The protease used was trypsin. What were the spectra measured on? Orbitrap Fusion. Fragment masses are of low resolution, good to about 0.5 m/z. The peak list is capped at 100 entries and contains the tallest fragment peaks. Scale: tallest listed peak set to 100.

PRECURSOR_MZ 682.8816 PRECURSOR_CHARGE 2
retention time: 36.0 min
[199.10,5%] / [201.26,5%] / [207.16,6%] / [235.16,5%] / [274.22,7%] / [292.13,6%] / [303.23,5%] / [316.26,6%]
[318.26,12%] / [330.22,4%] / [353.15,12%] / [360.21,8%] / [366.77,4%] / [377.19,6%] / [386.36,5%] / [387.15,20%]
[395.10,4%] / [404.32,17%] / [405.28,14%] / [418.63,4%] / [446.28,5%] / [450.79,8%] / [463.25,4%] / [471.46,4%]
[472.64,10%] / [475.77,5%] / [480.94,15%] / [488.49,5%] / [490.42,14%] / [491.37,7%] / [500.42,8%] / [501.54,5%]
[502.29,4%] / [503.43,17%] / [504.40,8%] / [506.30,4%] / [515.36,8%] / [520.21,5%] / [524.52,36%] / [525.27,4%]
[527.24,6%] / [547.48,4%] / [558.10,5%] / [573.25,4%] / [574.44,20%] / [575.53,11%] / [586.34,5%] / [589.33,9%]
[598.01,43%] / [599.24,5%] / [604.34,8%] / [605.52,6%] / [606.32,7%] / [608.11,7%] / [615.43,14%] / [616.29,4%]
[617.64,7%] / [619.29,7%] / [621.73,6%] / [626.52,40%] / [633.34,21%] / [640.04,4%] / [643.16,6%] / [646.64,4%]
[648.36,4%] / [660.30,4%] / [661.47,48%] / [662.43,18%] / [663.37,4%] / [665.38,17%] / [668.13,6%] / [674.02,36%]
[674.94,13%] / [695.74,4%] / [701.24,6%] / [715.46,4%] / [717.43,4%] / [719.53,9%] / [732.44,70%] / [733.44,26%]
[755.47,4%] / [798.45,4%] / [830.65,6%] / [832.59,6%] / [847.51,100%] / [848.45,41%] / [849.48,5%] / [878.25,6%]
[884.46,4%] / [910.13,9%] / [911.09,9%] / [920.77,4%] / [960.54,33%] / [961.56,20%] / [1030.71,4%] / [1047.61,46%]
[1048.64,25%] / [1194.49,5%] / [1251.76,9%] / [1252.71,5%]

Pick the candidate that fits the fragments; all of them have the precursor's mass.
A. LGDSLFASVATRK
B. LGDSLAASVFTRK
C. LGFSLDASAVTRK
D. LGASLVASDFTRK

C; LGFSLDASAVTRK. The matched b and y ions number 13 for A, 8 for B, 19 for C and 8 for D.

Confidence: 0.99
Annotation:
mz,ion
303.23,y2
318.26,b3
366.77,y7++
377.19,a4
386.36,y3-H2O
387.15,b4-H2O or y3-NH3
404.32,y3
405.28,b4
480.94,y9++
490.42,a5
500.42,b5-H2O
503.43,y4
504.40,y4 13C
524.52,y10++
574.44,y5
598.01,y11++
615.43,b6-H2O
616.29,b6-H2O 13C
626.52,y12++
633.34,b6
661.47,y6
662.43,y6 13C
674.02,precursor-H2O++
715.46,y7-NH3
732.44,y7
733.44,y7 13C
847.51,y8
848.45,y8 13C
960.54,y9
961.56,b10
1047.61,y10
1048.64,y10 13C
1251.76,y12
1252.71,y12 13C